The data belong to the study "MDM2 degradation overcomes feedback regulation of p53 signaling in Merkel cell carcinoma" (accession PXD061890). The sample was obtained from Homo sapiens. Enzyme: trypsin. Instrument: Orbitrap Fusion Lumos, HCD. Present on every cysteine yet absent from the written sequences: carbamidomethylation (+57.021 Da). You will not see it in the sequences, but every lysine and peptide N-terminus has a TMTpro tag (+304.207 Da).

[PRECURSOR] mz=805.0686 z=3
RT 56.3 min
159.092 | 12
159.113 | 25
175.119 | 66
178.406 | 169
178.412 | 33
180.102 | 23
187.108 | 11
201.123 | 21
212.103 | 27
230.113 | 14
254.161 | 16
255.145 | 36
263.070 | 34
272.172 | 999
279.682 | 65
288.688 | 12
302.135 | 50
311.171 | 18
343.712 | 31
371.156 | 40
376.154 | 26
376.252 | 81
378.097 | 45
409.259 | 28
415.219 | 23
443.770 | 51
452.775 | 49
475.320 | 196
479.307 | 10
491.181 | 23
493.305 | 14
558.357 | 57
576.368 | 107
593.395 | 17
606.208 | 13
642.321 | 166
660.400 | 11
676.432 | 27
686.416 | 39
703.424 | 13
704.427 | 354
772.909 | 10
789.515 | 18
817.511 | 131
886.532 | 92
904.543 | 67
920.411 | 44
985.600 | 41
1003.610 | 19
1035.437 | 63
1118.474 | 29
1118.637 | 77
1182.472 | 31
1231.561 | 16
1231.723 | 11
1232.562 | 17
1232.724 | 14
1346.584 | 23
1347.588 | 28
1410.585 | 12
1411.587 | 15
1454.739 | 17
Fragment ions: 159.113 internal-SV-CO; 175.119 y1; 187.108 internal-SV; 201.123 internal-VT; 212.103 internal-TQ-H2O; 230.113 internal-TQ; 254.161 y2-H2O; 255.145 y2-NH3; 263.070 internal-M[Oxidation]D; 272.172 y2; 302.135 internal-SVD; 371.156 internal-PASD; 376.154 internal-DLM[Oxidation]; 376.252 b1; 378.097 internal-M[Oxidation]DD; 415.219 internal-ISVD; 475.320 b2; 491.181 internal-DLM[Oxidation]D; 558.357 b3-H2O; 576.368 b3; 642.321 y6; 676.432 a4; 686.416 b4-H2O; 704.427 b4; 789.515 a5; 817.511 b5; 886.532 b6-H2O; 904.543 b6; 920.411 y8; 985.600 b7-H2O; 1003.610 b7; 1035.437 y9; 1118.474 y10-CH4SO; 1118.637 b8; 1182.472 y10; 1231.561 y11-CH4SO; 1231.723 b9; 1232.562 y11-CH4SO 13C; 1232.724 b9 13C; 1346.584 y12-CH4SO; 1347.588 y12-CH4SO 13C; 1410.585 y12; 1411.587 y12 13C
First choice: AVTQISVDLM[Oxidation]DDYPASDPR
How sure: 99%
Formula: C97[13C]7H166N24[15N]2O37S | Calculated mass: 2412.1803 Da | Precursor mass error: +1.5 ppm | Backbone bonds with an ion: 14 of 18 | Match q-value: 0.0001 | Precursor neutral mass: 2412.184 Da | Residues whose order the peaks leave open: D12-Y13, P14-D17